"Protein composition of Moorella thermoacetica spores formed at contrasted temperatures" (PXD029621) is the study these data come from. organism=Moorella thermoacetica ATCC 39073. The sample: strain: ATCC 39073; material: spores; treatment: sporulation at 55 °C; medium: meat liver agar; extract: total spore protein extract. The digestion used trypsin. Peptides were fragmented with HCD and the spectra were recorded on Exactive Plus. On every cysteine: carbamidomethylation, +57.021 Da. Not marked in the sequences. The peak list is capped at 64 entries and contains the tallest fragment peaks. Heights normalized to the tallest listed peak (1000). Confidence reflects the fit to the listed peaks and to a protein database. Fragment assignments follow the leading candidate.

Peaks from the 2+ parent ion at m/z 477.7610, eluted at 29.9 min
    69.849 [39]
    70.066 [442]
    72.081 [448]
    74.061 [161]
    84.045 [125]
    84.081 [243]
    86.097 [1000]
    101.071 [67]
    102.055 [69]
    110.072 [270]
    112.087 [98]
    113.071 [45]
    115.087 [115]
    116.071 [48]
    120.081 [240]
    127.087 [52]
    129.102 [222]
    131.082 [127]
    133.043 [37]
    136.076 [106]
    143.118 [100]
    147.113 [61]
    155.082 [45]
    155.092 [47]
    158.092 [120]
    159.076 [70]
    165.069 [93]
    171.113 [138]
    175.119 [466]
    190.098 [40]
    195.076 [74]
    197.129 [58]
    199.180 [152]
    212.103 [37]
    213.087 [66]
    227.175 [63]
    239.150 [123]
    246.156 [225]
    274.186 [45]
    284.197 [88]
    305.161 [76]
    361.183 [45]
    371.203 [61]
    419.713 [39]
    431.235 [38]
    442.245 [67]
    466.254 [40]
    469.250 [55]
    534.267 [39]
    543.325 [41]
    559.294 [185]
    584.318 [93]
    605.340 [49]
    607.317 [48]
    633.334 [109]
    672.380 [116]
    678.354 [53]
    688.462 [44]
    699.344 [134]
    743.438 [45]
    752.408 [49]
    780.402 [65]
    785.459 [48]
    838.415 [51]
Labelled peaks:
* 175.119 = y1+ +R
* 584.318 = y4+ +YVF
* 699.344 = y5+ +D
* 371.203 = b3+ +VRD
* 534.267 = b4+ +Y
* 633.334 = b5+ +V
* 780.402 = b6+ +F
* 158.092 = y1-NH3+
* 305.161 = y2-NH3+
* 838.415 = y6-NH3+
* 419.713 = y6-NH3++
* 239.150 = b2-NH3+
* 605.340 = a5+
* 752.408 = a6+
* 469.250 = prec-NH3++
* 72.081 = V immonium
* 112.087 = R-NH3 immonium
* 120.081 = F immonium
* 136.076 = Y immonium
Candidate peptides:
1. VRDYVFR 99%
Chemical formula: C44H67N13O11 | Calculated monoisotopic mass: 953.5083 Da | Error: -0.9 ppm | Backbone bonds with an ion: 5 of 6 | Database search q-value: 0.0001 | Neutral mass: 953.507 Da
Probably mixed in: AVILGAGGAAR, 2+, precursor 478.29. Ions: b2+ 171.113, y2+ 246.156, b3+ 284.197, y5+ 431.235, y7+ 559.294, y8+ 672.380, y9+ 785.459